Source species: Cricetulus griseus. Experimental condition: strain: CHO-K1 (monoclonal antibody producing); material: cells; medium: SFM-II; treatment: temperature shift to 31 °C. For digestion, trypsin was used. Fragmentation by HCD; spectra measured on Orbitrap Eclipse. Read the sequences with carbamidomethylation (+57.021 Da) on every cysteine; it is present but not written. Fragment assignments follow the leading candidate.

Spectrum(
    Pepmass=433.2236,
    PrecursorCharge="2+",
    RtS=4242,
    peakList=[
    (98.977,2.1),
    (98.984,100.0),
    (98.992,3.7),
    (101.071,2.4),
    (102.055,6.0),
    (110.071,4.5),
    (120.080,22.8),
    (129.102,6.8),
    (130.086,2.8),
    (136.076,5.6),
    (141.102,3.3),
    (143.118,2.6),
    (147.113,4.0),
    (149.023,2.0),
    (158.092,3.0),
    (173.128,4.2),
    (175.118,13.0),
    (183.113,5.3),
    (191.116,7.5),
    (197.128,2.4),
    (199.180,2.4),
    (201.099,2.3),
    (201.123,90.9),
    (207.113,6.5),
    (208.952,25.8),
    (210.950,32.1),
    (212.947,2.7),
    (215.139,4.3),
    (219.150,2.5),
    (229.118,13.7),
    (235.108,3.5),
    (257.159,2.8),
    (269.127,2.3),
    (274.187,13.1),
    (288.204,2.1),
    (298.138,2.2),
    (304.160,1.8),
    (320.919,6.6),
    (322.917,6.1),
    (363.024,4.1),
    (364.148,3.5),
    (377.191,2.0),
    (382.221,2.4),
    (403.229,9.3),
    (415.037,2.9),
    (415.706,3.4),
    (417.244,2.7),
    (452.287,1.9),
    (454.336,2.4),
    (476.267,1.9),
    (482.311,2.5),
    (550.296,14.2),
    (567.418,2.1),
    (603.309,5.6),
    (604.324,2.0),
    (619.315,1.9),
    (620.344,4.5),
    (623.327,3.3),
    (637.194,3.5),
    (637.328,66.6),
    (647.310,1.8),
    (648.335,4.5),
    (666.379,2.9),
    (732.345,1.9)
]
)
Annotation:
102.055 E immonium
120.080 F immonium
158.092 y1-NH3+
175.118 y1+
201.123 a2+
207.113 SF-CO internal
229.118 b2+
235.108 SF internal
257.159 y2-NH3+
274.187 y2+
298.138 b3-H2O+
364.148 SFE internal
403.229 y3+
550.296 y4+
619.315 y5-H2O+
637.328 y5+
Shortlist:
  DLSFEVR 99%
Modifications: none
Elemental formula: C38H60N10O13
Error: -1.7 ppm
Share of listed intensity explained: 47%
Bond coverage: 5 of 6
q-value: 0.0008